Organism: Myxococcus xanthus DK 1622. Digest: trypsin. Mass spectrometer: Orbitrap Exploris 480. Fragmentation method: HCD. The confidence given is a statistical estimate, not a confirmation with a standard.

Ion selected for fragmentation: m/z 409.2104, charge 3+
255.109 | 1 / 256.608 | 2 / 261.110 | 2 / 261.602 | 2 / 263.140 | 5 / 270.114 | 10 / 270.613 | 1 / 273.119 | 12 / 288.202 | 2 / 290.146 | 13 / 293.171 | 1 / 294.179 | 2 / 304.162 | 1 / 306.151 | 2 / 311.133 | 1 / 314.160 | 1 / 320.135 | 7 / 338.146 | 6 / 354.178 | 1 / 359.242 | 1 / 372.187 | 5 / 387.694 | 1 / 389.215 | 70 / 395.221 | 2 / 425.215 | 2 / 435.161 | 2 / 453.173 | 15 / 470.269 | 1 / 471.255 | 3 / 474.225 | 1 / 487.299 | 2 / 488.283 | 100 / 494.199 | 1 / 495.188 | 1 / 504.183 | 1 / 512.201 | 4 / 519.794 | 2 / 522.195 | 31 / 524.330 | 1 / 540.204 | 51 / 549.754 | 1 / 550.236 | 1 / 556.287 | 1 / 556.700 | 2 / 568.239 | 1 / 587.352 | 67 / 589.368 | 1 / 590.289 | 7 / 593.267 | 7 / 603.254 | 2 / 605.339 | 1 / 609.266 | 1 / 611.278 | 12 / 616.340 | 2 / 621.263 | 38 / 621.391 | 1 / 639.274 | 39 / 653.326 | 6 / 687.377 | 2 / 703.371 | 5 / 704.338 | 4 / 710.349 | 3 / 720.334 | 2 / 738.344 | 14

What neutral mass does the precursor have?
1224.609 Da, where the mass equals 3 times (m/z − 1.00728).

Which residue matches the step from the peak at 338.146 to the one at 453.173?
Here the gap is 115.027, a match for aspartate (D) with its residue mass of 115.027.

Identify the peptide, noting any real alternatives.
{"HAEDSVVVVDR": 0.99}

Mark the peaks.
| m/z | ion |
|---|---|
| 290.146 | y2 |
| 389.215 | y3 |
| 488.283 | y4 |
| 587.352 | y5 |
| 294.179 | y5++ |
| 338.146 | b3 |
| 453.173 | b4 |
| 540.204 | b5 |
| 639.274 | b6 |
| 738.344 | b7 |
| 273.119 | y2-NH3 |
| 372.187 | y3-NH3 |
| 470.269 | y4-H2O |
| 471.255 | y4-NH3 |
| 435.161 | b4-H2O |
| 522.195 | b5-H2O |
| 261.602 | b5-H2O++ |
| 621.263 | b6-H2O |
| 311.133 | b6-H2O++ |
| 720.334 | b7-H2O |
| 611.278 | a6 |
| 710.349 | a7 |

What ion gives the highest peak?
That peak, m/z 488.283, is y4: the last 4 residues (VVDR), charge 1+.

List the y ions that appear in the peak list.
y2, y3, y4 and y5.